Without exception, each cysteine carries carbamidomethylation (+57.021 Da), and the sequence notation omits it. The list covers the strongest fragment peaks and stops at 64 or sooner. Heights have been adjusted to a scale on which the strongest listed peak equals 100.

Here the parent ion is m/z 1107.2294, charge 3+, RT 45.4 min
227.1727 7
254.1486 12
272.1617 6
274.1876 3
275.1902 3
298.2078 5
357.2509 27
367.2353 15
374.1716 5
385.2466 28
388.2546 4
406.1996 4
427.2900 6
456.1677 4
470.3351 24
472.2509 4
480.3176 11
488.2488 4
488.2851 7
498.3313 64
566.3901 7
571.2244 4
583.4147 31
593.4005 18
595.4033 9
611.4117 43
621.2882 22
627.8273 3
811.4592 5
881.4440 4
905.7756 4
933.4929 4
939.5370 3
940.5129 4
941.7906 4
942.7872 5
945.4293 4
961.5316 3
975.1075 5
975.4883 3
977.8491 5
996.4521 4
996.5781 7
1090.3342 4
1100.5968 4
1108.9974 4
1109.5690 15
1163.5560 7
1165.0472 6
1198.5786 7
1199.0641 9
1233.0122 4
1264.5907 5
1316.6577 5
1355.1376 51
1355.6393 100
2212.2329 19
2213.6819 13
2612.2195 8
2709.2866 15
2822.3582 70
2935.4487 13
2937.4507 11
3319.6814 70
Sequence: LSALILPSEAGEGGAEDAALFSSSGRPSLFDVR
Probability correct: 60%
Measured neutral mass: 3318.666 Da
Annotation: y_27++ isotope = 1355.6393; y_28 = 2822.3582; precursor = 3319.6814; b_5 = 498.3313; y_27++ = 1355.1376; b_6 = 611.4117; a_6 = 583.4147; b_4 = 385.2466; a_4 = 357.2509; a_5 = 470.3351; b_6-H2O = 593.4005; b_4-H2O = 367.2353; y_27 = 2709.2866; y_29 = 2935.4487; b_3-H2O = 254.1486; b_5-H2O = 480.3176; y_26 = 2612.2195; y_24++ = 1198.5786; b_3 = 272.1617; y_2 = 274.1876

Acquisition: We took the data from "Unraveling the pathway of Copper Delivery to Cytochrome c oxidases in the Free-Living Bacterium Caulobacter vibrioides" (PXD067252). Source organism: Caulobacter vibrioides NA1000. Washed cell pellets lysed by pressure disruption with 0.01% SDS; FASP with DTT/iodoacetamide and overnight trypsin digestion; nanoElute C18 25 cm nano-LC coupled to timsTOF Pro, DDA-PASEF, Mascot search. Experimental condition: strain: NA1000; material: whole cells. The digestion used trypsin. Instrument for these spectra: timsTOF Pro.